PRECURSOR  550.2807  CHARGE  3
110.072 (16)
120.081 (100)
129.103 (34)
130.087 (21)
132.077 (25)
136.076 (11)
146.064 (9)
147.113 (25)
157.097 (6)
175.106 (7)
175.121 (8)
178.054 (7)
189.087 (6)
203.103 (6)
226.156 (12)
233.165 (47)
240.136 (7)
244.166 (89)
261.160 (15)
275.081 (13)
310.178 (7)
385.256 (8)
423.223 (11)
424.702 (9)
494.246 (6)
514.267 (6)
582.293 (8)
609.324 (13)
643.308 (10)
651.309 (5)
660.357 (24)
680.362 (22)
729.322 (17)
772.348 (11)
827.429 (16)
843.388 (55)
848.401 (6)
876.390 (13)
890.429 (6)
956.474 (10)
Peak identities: y_1 +K 147.113, y_2 +P 244.166, y_6 660.357, b_2 +TT 203.103, b_5 +IHE 582.293, b_6 +M(ox) 729.322, b_7 +F 876.390, y_1-H2O 129.103, y_1-NH3 130.087, y_2-H2O 226.156, a_2 175.106, a_7 848.401, internal ST 189.087, internal FL-CO 233.165, internal FL 261.160, Imm-H 110.072, Imm-F 120.081
Assignment: TTIHEM(ox)FLSTLDPK
Confidence: almost certain
Other candidates: none
Modified residues: oxidation on M6; Theoretical neutral mass: 1647.8178 Da; Error: +1.5 ppm; Protein: Acyl-coenzyme A thioesterase 9, mitochondrial (ACOT9, Q9Y305); Protein positions: 259-272; Organism: Homo sapiens; Residues whose order the peaks leave open: I3-E5, S9-D12

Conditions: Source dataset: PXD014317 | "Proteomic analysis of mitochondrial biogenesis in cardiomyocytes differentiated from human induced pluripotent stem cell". The study covers Homo sapiens and Mus musculus. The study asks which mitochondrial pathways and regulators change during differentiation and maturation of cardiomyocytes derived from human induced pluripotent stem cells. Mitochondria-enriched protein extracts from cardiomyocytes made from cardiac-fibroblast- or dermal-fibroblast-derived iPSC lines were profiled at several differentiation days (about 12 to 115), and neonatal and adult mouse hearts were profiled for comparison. Conditions of this sample: material: iPSC-derived cardiomyocytes; time: day 39 of differentiation; extract: mitochondria-enriched protein extract. For digestion, trypsin was used. Mass spectrometer used: Q Exactive.